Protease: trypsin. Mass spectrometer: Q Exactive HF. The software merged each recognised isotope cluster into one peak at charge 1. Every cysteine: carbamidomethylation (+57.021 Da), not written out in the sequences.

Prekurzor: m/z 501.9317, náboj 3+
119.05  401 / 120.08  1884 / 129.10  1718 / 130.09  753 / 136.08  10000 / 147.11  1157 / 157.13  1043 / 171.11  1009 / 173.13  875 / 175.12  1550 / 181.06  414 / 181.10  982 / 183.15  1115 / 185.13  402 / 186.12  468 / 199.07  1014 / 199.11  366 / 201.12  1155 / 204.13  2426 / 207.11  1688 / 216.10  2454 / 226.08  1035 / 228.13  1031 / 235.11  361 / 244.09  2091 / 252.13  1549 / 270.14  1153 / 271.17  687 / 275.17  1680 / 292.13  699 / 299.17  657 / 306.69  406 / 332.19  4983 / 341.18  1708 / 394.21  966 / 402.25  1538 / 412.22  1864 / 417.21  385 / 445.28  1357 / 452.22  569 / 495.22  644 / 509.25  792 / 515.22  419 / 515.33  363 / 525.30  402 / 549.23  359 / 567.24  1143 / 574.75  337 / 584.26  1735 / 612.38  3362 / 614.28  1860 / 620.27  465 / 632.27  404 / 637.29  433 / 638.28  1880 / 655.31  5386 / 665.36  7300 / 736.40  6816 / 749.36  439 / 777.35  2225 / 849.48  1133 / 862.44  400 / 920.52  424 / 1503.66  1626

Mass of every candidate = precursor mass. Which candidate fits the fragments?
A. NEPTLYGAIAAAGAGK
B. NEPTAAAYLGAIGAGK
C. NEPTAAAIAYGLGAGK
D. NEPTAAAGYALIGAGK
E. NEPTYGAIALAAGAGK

Selected: C, NEPTAAAIAYGLGAGK. In terms of matched b and y ions, the counts are 5 for A, 10 for B, 12 for C, 10 for D and 5 for E.

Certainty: very high, 99%
Peak assignments: [(147.11, "y1"), (204.13, "y2"), (275.17, "y3"), (332.19, "y4"), (445.28, "y5"), (665.36, "y7"), (736.40, "y8"), (849.48, "y9"), (920.52, "y10"), (244.09, "b2"), (584.26, "b6"), (655.31, "b7"), (129.10, "y1-H2O"), (130.09, "y1-NH3"), (186.12, "y2-H2O"), (226.08, "b2-H2O"), (495.22, "b5-H2O"), (567.24, "b6-NH3"), (638.28, "b7-NH3"), (216.10, "a2"), (157.13, "internal-AI-CO"), (171.11, "internal-GL"), (181.10, "internal-PT-H2O"), (185.13, "internal-AI"), (199.11, "internal-PT"), (207.11, "internal-AY-CO"), (228.13, "internal-GLG"), (235.11, "internal-AY"), (252.13, "internal-PTA-H2O"), (270.14, "internal-PTA"), (292.13, "internal-AYG"), (299.17, "internal-GLGA"), (341.18, "internal-PTAA"), (412.22, "internal-PTAAA"), (525.30, "internal-PTAAAI"), (136.08, "imm. Y")]